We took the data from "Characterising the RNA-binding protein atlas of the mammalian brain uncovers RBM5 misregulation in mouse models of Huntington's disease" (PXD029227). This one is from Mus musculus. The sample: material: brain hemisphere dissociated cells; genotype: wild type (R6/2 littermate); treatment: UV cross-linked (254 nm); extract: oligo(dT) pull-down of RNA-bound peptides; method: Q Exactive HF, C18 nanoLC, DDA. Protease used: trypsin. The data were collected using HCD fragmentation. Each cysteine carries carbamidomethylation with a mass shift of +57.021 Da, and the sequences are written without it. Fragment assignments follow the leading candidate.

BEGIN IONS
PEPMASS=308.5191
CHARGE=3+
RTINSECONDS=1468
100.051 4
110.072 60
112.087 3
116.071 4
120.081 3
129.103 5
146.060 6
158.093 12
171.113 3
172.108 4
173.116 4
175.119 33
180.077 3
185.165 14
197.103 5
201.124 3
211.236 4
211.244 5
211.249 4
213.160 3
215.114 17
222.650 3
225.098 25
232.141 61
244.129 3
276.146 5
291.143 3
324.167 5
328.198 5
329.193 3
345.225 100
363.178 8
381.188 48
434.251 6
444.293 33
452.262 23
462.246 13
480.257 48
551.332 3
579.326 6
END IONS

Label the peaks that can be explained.
immonium H: 110.072
immonium R-17: 112.087
y1-17: 158.093
internal-IG: 171.113
y3(2+): 173.116
y1: 175.119
internal-VI-28: 185.165
a2: 197.103
internal-VI: 213.160
y2-17: 215.114
y4(2+): 222.650
b2: 225.098
y2: 232.141
internal-SVG: 244.129
b3: 324.167
y3-17: 328.198
y3: 345.225
b4-18: 363.178
b4: 381.188
y4: 444.293
a5: 452.262
b5-18: 462.246
b5: 480.257
a6: 551.332
b6: 579.326

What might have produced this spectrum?
HSVGVVIGR
Probability correct: 99%

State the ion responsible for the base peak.
Identity of m/z 345.225: y3 - the last 3 residues (IGR), charge 1+.

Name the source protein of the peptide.
Far upstream element-binding protein 2 (Khsrp, Q3U0V1), residues 333 to 341.